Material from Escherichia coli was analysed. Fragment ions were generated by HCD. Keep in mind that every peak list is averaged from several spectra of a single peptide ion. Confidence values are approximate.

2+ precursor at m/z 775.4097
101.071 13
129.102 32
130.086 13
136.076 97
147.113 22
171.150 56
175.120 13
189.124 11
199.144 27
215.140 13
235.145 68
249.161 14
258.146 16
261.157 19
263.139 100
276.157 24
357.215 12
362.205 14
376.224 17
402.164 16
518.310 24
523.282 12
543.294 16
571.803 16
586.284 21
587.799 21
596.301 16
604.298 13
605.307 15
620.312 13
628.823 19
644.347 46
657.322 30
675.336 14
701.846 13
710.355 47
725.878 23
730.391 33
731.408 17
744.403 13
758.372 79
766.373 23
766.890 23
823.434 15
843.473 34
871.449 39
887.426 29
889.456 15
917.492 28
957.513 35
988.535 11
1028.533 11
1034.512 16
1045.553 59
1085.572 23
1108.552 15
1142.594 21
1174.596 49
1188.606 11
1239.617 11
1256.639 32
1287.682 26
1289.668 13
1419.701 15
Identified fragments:
| m/z | ion |
|---|---|
| 147.11 | y1 +K |
| 261.16 | y2 +N |
| 362.21 | y3 +T |
| 731.41 | y6 +NRV |
| 917.49 | y7 +W |
| 988.54 | y8 +A |
| 1045.55 | y9 +G |
| 523.28 | y9²⁺ |
| 1174.60 | y10 +E |
| 587.80 | y10²⁺ |
| 1287.68 | y11 +I |
| 644.35 | y11²⁺ |
| 725.88 | y12²⁺ +Y |
| 263.14 | b2 +VY |
| 376.22 | b3 +I |
| 1188.61 | b10 |
| 1289.67 | b11 +T |
| 129.10 | y1-H2O |
| 130.09 | y1-NH3 |
| 1028.53 | y9-NH3 |
| 235.15 | a2 |
| 766.89 | precursor-NH3²⁺ |
| 136.08 | imm(Y) |
Best hit: VYIEGAWNRVTNK
Confidence in the match: 0.99
Modified residues: none
Molecular formula: C70H108N20O20
Calculated monoisotopic mass: 1548.8049 Da
Bond coverage: 10 of 12